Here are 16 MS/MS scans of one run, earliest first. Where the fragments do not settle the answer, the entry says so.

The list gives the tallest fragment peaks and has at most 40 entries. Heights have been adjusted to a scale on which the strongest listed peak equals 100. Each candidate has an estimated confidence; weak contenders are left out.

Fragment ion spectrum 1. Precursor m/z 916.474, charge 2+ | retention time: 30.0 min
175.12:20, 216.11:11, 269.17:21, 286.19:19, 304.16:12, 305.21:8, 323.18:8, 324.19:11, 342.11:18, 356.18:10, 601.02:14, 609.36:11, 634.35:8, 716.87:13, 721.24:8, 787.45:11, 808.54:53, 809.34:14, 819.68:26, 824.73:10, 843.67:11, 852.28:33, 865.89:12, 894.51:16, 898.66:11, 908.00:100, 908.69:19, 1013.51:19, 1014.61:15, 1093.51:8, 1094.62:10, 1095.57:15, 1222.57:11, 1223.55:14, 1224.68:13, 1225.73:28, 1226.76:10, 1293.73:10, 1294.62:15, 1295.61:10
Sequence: ERPSHPDIAVNVGTPSR
Match probability: 85%
Also possible: other (prob. 15%)
Elemental formula: C77H126N26O26; Monoisotopic mass: 1830.9337 Da
Fragment assignments:
- 175.12: y1+
- 1013.51: y10+
- 1225.73: y12+
- 852.28: y16++
- 286.19: b2+
- 342.11: y3-NH3+
- 269.17: b2-NH3+
- 1014.61: y10+ M+1
- 1226.76: y12+ M+1

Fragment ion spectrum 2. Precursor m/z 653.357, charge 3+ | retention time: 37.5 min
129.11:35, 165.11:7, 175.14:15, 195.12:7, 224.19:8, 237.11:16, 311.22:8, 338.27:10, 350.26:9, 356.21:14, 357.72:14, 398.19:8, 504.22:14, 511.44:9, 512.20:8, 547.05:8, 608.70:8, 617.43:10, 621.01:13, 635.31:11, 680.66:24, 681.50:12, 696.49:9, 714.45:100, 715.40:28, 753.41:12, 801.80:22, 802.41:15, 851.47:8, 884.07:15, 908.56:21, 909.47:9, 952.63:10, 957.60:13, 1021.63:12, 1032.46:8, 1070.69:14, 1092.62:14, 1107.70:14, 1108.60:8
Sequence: KLNPNGGAIALGHPLGGSGAR isolated at M+1
Match probability: 90%
Elemental formula: C84H141N29O25; Monoisotopic mass: 1956.0653 Da
Fragment assignments:
- 175.14: y1+
- 504.22: y6+
- 617.43: y7+
- 714.45: y8+
- 357.72: y8++
- 851.47: y9+
- 908.56: y10+
- 1021.63: y11+
- 511.44: y11++
- 1092.62: y12+
- 547.05: y12++
- 801.80: y18++
- 356.21: b3+
- 338.27: b3-H2O+
- 224.19: b2-H2O+ or y5++
- 715.40: y8+ M+1
- 909.47: y10+ M+1

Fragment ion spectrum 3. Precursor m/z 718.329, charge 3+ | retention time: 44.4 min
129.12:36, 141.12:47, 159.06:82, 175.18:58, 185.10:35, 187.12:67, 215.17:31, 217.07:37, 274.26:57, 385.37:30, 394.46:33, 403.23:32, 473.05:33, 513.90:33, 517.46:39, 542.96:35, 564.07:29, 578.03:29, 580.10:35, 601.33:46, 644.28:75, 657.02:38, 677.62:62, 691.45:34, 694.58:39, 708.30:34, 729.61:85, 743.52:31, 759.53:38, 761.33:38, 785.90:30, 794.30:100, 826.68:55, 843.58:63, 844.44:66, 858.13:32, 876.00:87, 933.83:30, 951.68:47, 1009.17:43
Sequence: not identified

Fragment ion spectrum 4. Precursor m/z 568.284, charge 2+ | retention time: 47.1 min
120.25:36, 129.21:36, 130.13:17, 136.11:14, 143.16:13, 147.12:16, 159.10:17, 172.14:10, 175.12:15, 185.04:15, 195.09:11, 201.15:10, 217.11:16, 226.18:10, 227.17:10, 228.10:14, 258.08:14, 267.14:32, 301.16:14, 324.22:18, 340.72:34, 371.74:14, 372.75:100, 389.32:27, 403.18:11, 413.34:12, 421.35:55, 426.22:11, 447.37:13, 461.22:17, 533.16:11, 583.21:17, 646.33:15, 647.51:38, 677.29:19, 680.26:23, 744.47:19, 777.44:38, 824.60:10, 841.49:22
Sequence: FFPPPM[Oxidation]VER
Match probability: 85%
Also possible: other (prob. 15%)
Elemental formula: C54H78N12O13S; Monoisotopic mass: 1134.5532 Da
Fragment assignments:
- 175.12: y1+
- 403.18: y3+
- 647.51: y5+
- 324.22: y5++
- 744.47: y6+
- 372.75: y6++
- 841.49: y7+
- 421.35: y7++
- 267.14: a2+

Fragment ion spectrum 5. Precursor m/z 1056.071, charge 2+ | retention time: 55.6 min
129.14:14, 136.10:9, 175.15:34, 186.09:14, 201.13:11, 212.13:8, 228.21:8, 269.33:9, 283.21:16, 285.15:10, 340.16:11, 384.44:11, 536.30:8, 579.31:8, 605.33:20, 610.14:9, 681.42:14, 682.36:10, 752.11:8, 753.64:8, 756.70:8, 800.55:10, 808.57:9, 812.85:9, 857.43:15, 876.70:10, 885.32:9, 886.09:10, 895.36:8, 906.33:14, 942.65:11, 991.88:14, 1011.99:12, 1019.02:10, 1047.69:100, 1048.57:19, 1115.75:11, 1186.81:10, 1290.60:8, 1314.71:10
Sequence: EVLGPNAVQAGSLNRPGYLR
Match probability: 90%
Elemental formula: C92H151N29O28; Monoisotopic mass: 2110.1283 Da
Fragment assignments:
- 175.15: y1+
- 605.33: y5+
- 808.57: y15++
- 991.88: y19++
- 610.14: b6+
- 681.42: b7+
- 1314.71: y12-NH3+
- 876.70: y17-H2O++
- 212.13: b2-NH3+
- 201.13: a2+
- 857.43: y7-H2O+ or y16++
- 136.10: imm(Y)

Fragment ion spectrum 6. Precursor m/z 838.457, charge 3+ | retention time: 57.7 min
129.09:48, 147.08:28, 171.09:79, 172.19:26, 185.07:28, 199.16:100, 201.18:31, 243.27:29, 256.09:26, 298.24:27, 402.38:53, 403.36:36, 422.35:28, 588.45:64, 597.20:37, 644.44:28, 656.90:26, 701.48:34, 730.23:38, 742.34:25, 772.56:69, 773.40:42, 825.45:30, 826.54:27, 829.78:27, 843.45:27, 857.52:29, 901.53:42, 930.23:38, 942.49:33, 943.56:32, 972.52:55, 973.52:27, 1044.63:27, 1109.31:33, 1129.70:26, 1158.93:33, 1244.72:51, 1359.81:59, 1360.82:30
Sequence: VVVNKDSTVIVDGGGTAEAIADRVK
Match probability: 99%
Elemental formula: C107H185N31O38; Monoisotopic mass: 2512.3497 Da
Fragment assignments:
- 147.08: y1+
- 402.38: y3+
- 588.45: y5+
- 701.48: y6+
- 772.56: y7+
- 901.53: y8+
- 972.52: y9+
- 1244.72: y13+
- 1359.81: y14+
- 730.23: y15++
- 930.23: y19++
- 199.16: b2+
- 298.24: b3+
- 742.34: b7+
- 843.45: b8+
- 422.35: b8++
- 942.49: b9+
- 129.09: y1-H2O+
- 825.45: b8-H2O+
- 171.09: a2+
- 773.40: y7+ M+1
- 973.52: y9+ M+1
- 1360.82: y14+ M+1

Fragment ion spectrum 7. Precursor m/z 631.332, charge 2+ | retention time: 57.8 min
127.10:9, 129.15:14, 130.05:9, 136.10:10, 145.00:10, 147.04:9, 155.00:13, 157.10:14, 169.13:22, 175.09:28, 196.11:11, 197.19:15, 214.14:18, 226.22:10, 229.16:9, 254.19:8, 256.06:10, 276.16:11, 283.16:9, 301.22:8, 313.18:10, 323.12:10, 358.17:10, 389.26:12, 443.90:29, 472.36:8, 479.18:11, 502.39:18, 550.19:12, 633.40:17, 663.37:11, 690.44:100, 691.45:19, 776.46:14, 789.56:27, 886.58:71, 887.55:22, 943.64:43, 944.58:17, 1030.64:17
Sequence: GSSSGPVGMILTR
Match probability: 99%
Elemental formula: C52H92N16O18S; Monoisotopic mass: 1260.6496 Da
Fragment assignments:
- 175.09: y1+
- 276.16: y2+
- 389.26: y3+
- 502.39: y4+
- 633.40: y5+
- 690.44: y6+
- 789.56: y7+
- 886.58: y8+
- 443.90: y8++
- 943.64: y9+
- 472.36: y9++
- 1030.64: y10+
- 145.00: b2+
- 157.10: y1-H2O+
- 127.10: b2-H2O+
- 214.14: b3-H2O+
- 301.22: b4-H2O+
- 358.17: b5-H2O+
- 691.45: y6+ M+1
- 887.55: y8+ M+1
- 944.58: y9+ M+1

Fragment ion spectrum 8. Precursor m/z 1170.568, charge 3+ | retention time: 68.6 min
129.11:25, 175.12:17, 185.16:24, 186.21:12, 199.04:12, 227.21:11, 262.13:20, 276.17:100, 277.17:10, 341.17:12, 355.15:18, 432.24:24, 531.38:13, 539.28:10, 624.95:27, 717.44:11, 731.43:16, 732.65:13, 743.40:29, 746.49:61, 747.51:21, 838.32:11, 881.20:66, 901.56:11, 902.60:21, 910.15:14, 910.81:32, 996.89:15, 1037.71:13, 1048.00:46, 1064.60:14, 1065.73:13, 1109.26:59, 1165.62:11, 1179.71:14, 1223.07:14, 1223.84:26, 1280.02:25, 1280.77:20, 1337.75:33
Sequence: GKPSPEQLDLSNGLLSLPGDGADAYRDGHGTDTR
Match probability: 90%
Elemental formula: C147H233N45O55; Monoisotopic mass: 3508.6819 Da
Fragment assignments:
- 175.12: y1+
- 276.17: y2+
- 743.40: y7+
- 746.49: y14++
- 881.20: y17++
- 1037.71: y20++
- 1179.71: y23++
- 1223.07: y24++
- 1280.02: y25++
- 1048.00: y30+++
- 1109.26: y32+++
- 531.38: y5-H2O+
- 624.95: y11++ or b12-H2O++

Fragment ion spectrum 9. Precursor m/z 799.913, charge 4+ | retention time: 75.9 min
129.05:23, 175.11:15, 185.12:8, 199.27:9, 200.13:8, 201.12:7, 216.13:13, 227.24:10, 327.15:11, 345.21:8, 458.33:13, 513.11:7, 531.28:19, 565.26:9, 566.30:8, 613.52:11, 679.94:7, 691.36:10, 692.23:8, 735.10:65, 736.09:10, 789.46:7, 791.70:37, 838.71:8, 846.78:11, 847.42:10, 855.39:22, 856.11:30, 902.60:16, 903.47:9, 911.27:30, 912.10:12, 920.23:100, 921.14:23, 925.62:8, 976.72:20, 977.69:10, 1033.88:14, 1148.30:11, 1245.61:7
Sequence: none found

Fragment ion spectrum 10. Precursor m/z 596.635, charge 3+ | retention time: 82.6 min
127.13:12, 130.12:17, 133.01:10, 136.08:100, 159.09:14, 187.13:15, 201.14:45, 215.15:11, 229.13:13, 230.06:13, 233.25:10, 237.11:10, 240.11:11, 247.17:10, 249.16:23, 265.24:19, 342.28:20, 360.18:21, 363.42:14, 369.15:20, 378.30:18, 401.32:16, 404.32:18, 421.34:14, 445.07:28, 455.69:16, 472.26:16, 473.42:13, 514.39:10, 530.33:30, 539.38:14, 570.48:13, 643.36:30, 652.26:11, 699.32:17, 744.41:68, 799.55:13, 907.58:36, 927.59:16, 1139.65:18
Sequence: EVLFC[Carbamidomethyl]PDQFLGAHVR
Match probability: 95%
Elemental formula: C81H122N22O22S; Monoisotopic mass: 1786.8825 Da
Fragment assignments:
- 539.38: y5+
- 652.26: y6+
- 799.55: y7+
- 927.59: y8+
- 1139.65: y10+
- 570.48: y10++
- 229.13: b2+
- 342.28: b3+
- 201.14: a2+

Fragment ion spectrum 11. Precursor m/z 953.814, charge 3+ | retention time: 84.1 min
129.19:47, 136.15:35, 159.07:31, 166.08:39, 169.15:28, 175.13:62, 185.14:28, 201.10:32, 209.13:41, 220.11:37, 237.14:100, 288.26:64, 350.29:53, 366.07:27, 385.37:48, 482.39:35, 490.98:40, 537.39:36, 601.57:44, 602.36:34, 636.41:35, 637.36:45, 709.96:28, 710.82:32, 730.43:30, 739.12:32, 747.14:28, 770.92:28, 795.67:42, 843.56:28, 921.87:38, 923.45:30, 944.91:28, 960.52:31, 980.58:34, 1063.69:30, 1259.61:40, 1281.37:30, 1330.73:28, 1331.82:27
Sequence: PRFKPM[Oxidation]TAESVPQGSNGSAGATAAQARR
Match probability: 30%
Also possible: other (prob. 70%)
Fragment assignments:
- 175.13: y1+
- 166.08: y2++
- 601.57: y5+
- 921.87: y27+++
- 201.10: b3++
- 944.91: b18++
- 730.43: b22+++
- 237.14: b2-NH3+

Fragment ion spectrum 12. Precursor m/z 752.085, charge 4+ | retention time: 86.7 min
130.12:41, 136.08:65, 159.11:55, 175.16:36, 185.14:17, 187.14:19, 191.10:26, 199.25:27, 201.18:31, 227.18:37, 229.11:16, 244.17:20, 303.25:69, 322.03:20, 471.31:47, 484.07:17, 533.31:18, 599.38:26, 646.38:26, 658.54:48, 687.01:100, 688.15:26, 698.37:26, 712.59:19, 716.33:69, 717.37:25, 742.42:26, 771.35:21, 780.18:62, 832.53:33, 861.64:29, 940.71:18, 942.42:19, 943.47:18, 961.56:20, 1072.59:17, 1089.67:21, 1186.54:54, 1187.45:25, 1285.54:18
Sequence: no confident match

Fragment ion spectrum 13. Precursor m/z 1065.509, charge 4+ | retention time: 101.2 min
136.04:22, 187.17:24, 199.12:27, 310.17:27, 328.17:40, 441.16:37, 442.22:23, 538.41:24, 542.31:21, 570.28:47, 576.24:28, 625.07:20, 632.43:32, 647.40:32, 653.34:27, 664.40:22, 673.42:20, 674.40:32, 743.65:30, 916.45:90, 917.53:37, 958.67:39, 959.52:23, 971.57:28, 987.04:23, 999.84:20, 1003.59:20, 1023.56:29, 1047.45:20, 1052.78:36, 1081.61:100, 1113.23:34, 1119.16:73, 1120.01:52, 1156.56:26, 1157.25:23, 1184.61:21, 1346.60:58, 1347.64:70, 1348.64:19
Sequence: no confident match

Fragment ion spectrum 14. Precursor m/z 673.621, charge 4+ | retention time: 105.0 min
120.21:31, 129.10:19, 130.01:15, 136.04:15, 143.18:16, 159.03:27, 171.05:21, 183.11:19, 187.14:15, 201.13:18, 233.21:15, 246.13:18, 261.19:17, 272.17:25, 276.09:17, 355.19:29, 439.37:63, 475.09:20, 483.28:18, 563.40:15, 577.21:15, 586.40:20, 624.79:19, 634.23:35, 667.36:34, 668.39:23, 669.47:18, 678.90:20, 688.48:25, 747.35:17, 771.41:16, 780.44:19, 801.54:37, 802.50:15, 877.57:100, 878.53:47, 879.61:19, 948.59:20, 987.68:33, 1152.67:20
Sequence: IGTLADAQKWAAEIAGFAPLALQHAK
Match probability: 90%
Elemental formula: C124H195N33O34; Monoisotopic mass: 2690.4544 Da
Fragment assignments:
- 355.19: y3+
- 483.28: y4+
- 667.36: y6+
- 780.44: y7+
- 877.57: y8+
- 439.37: y8++
- 948.59: y9+
- 1152.67: y11+
- 171.05: b2+
- 272.17: b3+
- 129.10: y1-H2O+
- 201.13: y2-NH3+
- 143.18: a2+
- 120.21: imm(F)
- 159.03: imm(W)
- 878.53: y8+ M+1

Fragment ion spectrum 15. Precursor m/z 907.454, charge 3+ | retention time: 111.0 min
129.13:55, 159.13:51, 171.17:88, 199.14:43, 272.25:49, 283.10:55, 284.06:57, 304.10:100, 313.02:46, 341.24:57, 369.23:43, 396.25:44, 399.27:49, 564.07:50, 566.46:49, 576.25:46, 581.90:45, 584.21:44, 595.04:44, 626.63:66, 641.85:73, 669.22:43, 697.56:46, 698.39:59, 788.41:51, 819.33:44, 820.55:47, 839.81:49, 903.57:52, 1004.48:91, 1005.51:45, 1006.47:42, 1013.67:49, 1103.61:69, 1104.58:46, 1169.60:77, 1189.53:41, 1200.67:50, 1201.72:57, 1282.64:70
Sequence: LVDWLNSMVYDPALVTDELIEER
Match probability: 60%
Also possible: other (prob. 40%)
Fragment assignments:
- 304.10: y2+
- 788.41: y6+
- 903.57: y7+
- 1004.48: y8+
- 1103.61: y9+
- 669.22: b11++
- 159.13: imm(W)
- 1005.51: y8+ M+1
- 1104.58: y9+ M+1

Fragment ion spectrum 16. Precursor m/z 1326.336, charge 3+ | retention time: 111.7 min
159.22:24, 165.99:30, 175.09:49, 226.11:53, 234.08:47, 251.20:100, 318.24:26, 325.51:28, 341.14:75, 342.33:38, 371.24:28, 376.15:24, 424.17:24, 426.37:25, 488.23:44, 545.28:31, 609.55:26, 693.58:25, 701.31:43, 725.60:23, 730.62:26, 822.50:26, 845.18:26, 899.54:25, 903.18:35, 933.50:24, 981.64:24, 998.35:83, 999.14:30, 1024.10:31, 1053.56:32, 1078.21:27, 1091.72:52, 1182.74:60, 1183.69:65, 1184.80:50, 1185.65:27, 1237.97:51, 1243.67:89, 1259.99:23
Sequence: LHPQDFGPIETLFDADADGERLLEDPEAAITALLQR
Match probability: 60%
Also possible: other (prob. 40%)
Fragment assignments:
- 175.09: y1+
- 701.31: y6+
- 1182.74: y11+
- 998.35: y18++
- 251.20: b2+
- 609.55: b11-H2O++

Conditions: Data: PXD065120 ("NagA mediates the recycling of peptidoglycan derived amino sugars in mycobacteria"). The biological material was derived from Mycolicibacterium smegmatis. Recorded for this sample: material: whole cells; medium: Middlebrook 7H9; time: mid-exponential phase (OD600 0.8); genotype: wild type. The proteins had been digested by trypsin. MS/MS acquired on Orbitrap Fusion. Fragment tolerance: 0.5 m/z.